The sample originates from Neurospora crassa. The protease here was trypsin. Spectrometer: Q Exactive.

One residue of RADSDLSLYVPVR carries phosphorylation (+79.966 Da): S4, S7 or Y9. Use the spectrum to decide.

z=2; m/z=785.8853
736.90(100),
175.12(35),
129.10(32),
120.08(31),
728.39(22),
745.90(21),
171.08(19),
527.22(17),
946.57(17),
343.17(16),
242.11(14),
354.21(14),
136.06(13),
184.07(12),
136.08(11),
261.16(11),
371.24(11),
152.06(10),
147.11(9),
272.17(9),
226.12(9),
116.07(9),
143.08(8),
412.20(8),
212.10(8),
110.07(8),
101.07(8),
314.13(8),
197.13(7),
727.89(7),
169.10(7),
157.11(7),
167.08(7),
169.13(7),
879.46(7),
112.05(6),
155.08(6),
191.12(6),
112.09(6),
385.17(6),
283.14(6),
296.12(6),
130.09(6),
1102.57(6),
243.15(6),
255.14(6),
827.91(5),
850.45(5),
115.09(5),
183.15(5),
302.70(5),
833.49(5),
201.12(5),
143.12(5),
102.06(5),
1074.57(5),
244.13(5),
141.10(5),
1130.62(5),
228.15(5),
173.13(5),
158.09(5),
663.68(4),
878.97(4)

y7 at 833.49 and y8 at 946.57 can be explained by S4 but not by S7. It is S4, and not Y9, that fits y7 at 833.49 and y8 at 946.57. Site assignment: S4 (RADS(ph)DLSLYVPVR).

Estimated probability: 99%
Ions assigned:
112.09	imm(R-NH3)
136.08	imm(Y)
157.11	y1-H2O
158.09	y1-NH3
175.12	y1
228.15	b2
343.17	b3
354.21	y3-NH3
371.24	y3
412.20	b4-H3PO4
527.22	b5-H3PO4
736.90	precursor-H3PO4^2
833.49	y7
946.57	y8
1102.57	b10-H3PO4
1130.62	y10-H3PO4